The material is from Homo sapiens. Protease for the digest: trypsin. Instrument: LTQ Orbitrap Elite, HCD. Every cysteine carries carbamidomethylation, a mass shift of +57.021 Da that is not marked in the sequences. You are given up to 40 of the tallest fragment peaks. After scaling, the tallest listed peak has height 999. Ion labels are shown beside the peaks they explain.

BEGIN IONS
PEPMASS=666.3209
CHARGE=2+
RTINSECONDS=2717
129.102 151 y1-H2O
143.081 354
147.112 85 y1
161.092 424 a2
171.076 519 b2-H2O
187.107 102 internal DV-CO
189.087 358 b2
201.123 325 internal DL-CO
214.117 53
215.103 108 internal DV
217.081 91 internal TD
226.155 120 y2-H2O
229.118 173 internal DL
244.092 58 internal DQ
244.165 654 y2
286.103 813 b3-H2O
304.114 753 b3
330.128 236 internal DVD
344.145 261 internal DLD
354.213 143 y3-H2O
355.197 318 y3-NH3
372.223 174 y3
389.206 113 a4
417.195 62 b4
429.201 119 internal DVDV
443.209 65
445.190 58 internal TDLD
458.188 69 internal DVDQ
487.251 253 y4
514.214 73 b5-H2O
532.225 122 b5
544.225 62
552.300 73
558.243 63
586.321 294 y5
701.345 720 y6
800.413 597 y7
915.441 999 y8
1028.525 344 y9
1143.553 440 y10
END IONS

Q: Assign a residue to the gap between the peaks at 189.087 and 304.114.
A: Gap 115.027: aspartate (D), residue mass 115.027.

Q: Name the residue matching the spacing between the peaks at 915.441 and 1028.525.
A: The residue matching the gap of 113.084 is leucine or isoleucine (L/I), residue mass 113.084.

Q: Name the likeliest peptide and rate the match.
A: STDLDVDVDQPK
ID confidence: 99%
Not ruled out: none in contention